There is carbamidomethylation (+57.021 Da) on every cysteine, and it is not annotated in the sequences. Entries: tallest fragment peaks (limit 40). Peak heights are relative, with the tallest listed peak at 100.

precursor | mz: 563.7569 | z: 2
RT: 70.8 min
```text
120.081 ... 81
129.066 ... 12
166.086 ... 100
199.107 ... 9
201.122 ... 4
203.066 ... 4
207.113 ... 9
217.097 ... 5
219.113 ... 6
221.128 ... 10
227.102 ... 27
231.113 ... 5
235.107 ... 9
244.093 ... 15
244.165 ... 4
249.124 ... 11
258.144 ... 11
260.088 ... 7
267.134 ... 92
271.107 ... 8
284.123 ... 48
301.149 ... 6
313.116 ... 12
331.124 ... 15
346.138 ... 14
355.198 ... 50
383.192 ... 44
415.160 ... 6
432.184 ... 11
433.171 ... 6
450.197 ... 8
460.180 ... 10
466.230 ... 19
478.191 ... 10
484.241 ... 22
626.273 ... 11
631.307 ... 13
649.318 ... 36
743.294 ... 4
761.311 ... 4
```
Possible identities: {"AGDSFPEGVTF": "99%"}
Modified residues: none
Chemical formula: C51H71N11O18
Monoisotopic mass: 1125.4979 Da
Precursor error: +1.2 ppm
Matched intensity: 80%
Cleavages seen: 7 of 10
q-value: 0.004
Protein: Thioredoxin peroxidase (SMACR_02880, A0A8S8ZX63)
Position in protein: 6-16
Observed mass: 1125.499 Da
Peak identities: F immonium at 120.081, b2 at 129.066, y1 at 166.086, int(PE-28) at 199.107, int(VT) at 201.122, int(DS) at 203.066, int(SF-28) at 207.113, int(SF-18) at 217.097, int(PE) at 227.102, int(SF) at 235.107, b3 at 244.093, y2-18 at 249.124, int(GVT) at 258.144, int(GDS) at 260.088, y2 at 267.134, int(PEG) at 284.123, b4-18 at 313.116, b4 at 331.124, int(PEGV) at 383.192, a5 at 450.197, b5-18 at 460.180, b5 at 478.191, int(PEGVT) at 484.241, y6-18 at 631.307, y6 at 649.318, b8-18 at 743.294, b8 at 761.311

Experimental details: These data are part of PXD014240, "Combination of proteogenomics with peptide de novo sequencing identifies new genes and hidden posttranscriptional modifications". organism=Sordaria macrospora. The sample: strain: R19027 (wild type); genotype: wild type; genome: PRJNA391581; material: mycelium; time: 7 days; medium: BMM liquid medium; method: trypsin digestion, pH 8. The proteins had been digested by trypsin.